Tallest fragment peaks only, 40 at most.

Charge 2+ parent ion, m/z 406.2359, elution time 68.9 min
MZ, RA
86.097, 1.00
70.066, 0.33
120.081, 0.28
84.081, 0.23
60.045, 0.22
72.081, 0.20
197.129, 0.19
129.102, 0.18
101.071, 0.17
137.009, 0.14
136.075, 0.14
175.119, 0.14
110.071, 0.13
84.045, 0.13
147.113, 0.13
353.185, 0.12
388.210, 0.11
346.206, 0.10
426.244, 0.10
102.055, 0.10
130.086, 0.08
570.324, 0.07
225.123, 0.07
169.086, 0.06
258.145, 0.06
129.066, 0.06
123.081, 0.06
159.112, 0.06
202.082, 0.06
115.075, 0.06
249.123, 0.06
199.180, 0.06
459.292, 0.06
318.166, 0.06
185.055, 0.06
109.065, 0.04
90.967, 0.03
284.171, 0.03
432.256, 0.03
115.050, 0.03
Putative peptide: [-17.0265]-QIQLAQK
Confidence: 0.95
PTMs: cyclisation to pyroglutamate on the N-terminus
Chemical formula: C36H62N10O11
Theoretical neutral mass: 810.4600 Da
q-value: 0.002
Observed mass: 810.457 Da
Stretches of unproven order: Q1-I2, A5-Q6
Annotation: 84.045 is a1 | 84.081 is imm. K-NH3 | 86.097 is imm. L/I | 101.071 is imm. Q | 129.102 is y1-H2O | 130.086 is y1-NH3 | 147.113 is y1 | 197.129 is a2 | 225.123 is b2 | 258.145 is y2-NH3 | 346.206 is y3 | 353.185 is b3 | 459.292 is y4 | 570.324 is y5-NH3

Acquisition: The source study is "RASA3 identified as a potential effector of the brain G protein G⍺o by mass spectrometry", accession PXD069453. The material is from Mus musculus. Conditions of this sample: material: whole brain lysate immunoprecipitate; treatment: anti-Gαo IP, GTPγS; dose: 100 µM nucleotide; extract: gel plug in-gel tryptic digest. Proteins were proteolysed with trypsin. The data come from Q Exactive Plus.